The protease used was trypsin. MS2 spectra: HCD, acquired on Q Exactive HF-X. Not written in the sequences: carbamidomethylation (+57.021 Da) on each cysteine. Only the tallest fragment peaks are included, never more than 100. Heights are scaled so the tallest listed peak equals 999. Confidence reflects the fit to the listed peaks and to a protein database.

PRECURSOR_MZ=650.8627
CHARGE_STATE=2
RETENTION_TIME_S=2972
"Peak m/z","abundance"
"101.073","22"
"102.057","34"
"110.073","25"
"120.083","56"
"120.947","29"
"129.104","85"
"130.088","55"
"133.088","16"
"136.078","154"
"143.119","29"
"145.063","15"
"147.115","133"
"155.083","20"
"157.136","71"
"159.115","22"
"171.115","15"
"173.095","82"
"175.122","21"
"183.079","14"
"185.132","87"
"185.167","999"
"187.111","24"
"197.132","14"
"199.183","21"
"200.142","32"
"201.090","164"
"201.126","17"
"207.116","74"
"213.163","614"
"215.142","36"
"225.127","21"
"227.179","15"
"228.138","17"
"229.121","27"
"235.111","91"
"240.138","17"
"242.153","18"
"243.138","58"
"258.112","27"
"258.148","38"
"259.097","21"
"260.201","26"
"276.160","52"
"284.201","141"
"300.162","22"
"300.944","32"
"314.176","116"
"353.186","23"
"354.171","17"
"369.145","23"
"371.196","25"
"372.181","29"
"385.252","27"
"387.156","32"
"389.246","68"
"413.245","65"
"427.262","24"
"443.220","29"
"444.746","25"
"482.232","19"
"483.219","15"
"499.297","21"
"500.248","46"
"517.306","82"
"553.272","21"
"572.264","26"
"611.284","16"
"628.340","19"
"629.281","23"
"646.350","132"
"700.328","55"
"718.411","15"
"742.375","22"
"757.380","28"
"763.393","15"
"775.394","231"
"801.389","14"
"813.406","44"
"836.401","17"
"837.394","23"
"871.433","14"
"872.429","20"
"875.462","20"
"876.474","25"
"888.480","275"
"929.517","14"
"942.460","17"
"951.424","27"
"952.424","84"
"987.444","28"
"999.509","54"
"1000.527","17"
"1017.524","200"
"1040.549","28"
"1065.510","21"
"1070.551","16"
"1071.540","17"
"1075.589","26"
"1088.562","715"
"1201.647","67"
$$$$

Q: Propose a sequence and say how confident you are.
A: VLAELEEQLEK (0.99)

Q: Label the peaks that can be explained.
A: y1 = 147.115 | y2 = 276.160 | y3 = 389.246 | y4 = 517.306 | y5 = 646.350 | y6 = 775.394 | y7 = 888.480 | y7^2 = 444.746 | y8 = 1017.524 | y9 = 1088.562 | y10 = 1201.647 | b2 = 213.163 | b3 = 284.201 | b4 = 413.245 | y1-H2O = 129.104 | y1-NH3 = 130.088 | y2-H2O = 258.148 | y4-H2O = 499.297 | y5-H2O = 628.340 | y6-H2O = 757.380 | y8-H2O = 999.509 | y9-H2O = 1070.551 | y9-NH3 = 1071.540 | a2 = 185.167 | a4 = 385.252 | int LA-CO = 157.136 | int AE-CO = 173.095 | int AE-H2O = 183.079 | int LA = 185.132 | int AE = 201.090 | int EL-CO = 215.142 | int EL-H2O = 225.127 | int QL = 242.153 | int EL = 243.138 | int EQ = 258.112 | int EE = 259.097 | int LAE = 314.176 | int EQL-H2O = 353.186 | int ELE-H2O = 354.171 | int EEQ-H2O = 369.145 | int EQL = 371.196 | int ELE = 372.181 | int EEQ = 387.156 | int LAEL = 427.262 | int AELE = 443.220 | immonium Q = 101.073 | immonium E = 102.057

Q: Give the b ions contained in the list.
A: b2, b3 and b4.

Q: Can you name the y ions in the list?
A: y1, y2, y3, y4, y5, y6, y7, y8, y9 and y10.

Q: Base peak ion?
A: The peak at m/z 185.167 is assigned to a2, which represents the first 2 residues (VL), charge 1+, minus CO.